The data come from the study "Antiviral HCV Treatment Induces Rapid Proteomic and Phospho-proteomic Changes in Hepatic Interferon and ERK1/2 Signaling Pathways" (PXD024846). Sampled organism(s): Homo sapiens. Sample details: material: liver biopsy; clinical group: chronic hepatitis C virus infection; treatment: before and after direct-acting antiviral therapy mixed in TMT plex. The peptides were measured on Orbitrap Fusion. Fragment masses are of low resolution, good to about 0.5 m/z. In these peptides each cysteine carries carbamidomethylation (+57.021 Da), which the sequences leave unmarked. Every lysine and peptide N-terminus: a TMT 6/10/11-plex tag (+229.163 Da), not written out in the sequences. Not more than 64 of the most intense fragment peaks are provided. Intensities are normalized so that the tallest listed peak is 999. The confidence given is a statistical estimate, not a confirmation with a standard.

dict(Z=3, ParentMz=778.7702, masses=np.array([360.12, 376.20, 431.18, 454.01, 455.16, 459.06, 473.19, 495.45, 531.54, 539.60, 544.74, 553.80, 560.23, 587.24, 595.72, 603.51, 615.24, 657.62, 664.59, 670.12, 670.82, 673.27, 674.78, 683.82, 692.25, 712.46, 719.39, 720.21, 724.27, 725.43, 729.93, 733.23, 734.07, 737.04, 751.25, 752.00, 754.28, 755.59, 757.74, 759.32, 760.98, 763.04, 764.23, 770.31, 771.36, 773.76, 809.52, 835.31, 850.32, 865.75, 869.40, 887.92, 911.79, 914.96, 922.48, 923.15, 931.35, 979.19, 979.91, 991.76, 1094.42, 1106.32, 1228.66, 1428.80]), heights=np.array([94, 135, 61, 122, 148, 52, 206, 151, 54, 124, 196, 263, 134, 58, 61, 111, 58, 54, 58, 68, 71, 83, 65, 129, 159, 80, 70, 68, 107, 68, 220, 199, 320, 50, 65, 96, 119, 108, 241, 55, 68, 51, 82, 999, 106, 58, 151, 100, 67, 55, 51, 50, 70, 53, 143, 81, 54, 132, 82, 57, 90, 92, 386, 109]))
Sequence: RS[Phospho]PQQTVPYVVPLSPK (confidence 90%); RSPQQT[Phospho]VPYVVPLSPK (confidence 10%)
The peaks do not settle the modification site.
Calculated mass: 2333.2914 Da | Explained intensity: 51% | Backbone bonds with an ion: 10 of 15 | Source protein: Sex comb on midleg-like protein 2 (SCML2, Q9UQR0) | Organism: Homo sapiens | Neutral mass: 2333.289 Da
Annotation (top candidate):
376.20 → y_1
473.19 → y_2
560.23 → y_3
673.27 → y_4
770.31 → y_5
869.40 → y_6
1228.66 → y_9
615.24 → y_9(2+)
664.59 → y_10(2+)
1428.80 → y_11
1106.32 → b_7
683.82 → b_9(2+)
733.23 → b_10(2+)
887.92 → b_13(2+)
979.91 → b_15(2+)
674.78 → b_9-H2O(2+)
724.27 → b_10-H2O(2+)
734.07 → b_11-H3PO4(2+)
773.76 → b_11-H2O(2+)
922.48 → b_14-H2O(2+)
455.16 → b_2-H3PO4 or b_6-H3PO4(2+)
553.80 → b_7(2+) or b_8-H3PO4(2+)
771.36 → y_5 M+1